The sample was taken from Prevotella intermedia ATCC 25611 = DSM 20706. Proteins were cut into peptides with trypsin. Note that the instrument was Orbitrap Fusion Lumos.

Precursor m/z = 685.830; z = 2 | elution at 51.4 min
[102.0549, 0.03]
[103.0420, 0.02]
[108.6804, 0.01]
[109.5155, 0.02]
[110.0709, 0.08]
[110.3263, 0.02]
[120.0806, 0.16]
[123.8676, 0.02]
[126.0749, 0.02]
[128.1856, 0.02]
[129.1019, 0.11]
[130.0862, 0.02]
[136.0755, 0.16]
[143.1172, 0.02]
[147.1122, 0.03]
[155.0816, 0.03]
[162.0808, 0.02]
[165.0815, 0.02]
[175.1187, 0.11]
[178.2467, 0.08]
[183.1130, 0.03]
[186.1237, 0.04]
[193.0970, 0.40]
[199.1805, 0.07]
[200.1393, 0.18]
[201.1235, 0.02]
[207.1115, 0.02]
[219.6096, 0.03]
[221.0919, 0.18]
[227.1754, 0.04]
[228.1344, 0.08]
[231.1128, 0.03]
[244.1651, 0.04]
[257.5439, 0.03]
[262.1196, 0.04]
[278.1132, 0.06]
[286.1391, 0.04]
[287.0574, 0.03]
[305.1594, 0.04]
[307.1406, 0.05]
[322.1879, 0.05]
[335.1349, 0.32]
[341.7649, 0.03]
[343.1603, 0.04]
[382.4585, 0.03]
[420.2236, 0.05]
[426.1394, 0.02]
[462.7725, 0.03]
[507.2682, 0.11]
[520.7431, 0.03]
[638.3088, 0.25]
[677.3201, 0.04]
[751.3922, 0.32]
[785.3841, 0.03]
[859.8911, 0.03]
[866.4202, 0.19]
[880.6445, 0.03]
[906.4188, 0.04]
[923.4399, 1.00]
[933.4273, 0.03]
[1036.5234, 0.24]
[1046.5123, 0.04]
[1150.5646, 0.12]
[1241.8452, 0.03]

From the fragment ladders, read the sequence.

Precursor (2+) at m/z 685.830: neutral mass 1369.645 Da.

Series: y; read from: C-terminus; start: water plus a proton (19.018):
y1 175.1187: +156.1009 = R
y2 322.1879: +147.0692 = F
y4 507.2682: +185.0803 = possibly A + N, or G + Q
y5 638.3088: +131.0406 = M
y6 751.3922: +113.0834 = L/I
y7 866.4202: +115.0280 = D
y8 923.4399: +57.0197 = G
y9 1036.5234: +113.0835 = L/I
y10 1150.5646: +114.0412 = N
From the last y ion up to MH+: 220.09 = possibly G + Y

b series, N-terminal end first, starting from the mass of a proton (1.007):
b2 221.0919: +220.0846 = possibly G + Y
b3 335.1349: +114.0430 = N

Partial sequence: {220.0846}NLGDLM{185.0803}FR. Leu and Ile weigh the same, so both are written L.

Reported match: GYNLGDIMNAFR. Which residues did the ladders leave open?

220.0846 Da is GY, whose residues add up to 220.085.
185.0803 Da is NA, whose residues add up to 185.080.
Calculated mass 1369.645 Da; observed 1369.645 Da.

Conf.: 0.99
Ions assigned:
120.0806,immonium F
136.0755,immonium Y
175.1187,y1
193.0970,a2
200.1393,internal NL-CO
221.0919,b2
228.1344,internal NL
278.1132,internal YN
286.1391,internal LGD
305.1594,y2-NH3
307.1406,a3
322.1879,y2
335.1349,b3
507.2682,y4
638.3088,y5
677.3201,parent-NH3++
751.3922,y6
866.4202,y7
906.4188,y8-NH3
923.4399,y8
1036.5234,y9
1150.5646,y10